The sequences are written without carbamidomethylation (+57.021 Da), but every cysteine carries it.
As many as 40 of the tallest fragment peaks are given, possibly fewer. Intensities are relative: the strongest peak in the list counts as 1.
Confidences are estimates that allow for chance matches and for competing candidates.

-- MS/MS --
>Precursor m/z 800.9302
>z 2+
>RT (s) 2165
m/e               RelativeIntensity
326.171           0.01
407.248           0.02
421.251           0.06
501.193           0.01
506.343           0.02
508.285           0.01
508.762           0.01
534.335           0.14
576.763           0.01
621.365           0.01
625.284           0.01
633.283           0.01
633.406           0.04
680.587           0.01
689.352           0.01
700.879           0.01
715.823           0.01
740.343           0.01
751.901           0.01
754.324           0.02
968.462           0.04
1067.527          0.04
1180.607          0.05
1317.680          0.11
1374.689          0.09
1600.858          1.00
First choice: LLGHLVTLQ(deam)YGEEK, probability 99%
Calculated monoisotopic mass: 1599.8508 Da
Precursor mass error: -3.1 ppm
Share of listed intensity explained: 91%
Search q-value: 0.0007
Organism: Caulobacter vibrioides
Residues whose order the peaks leave open: T7-L8, Y10-K14
Fragment annotation:
1600.858: precursor
534.335: b5
1317.680: y11
1374.689: y12
421.251: b4
1180.607: y10
633.406: b6
1067.527: y9
968.462: y8
506.343: a5
754.324: y6
625.284: y5

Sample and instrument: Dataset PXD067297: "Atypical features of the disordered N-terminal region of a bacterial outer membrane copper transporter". The biological source of the sample is Caulobacter vibrioides NA1000. Periplasmic/OM extraction with Zwittergent, FASP digestion with trypsin or trypsin/Glu-C, nanoElute C18 column, timsTOF Pro PASEF, Mascot search. Conditions of this sample: strain: NA1000; medium: PYE. Protein digestion was performed with trypsin. What were the spectra measured on? timsTOF Pro.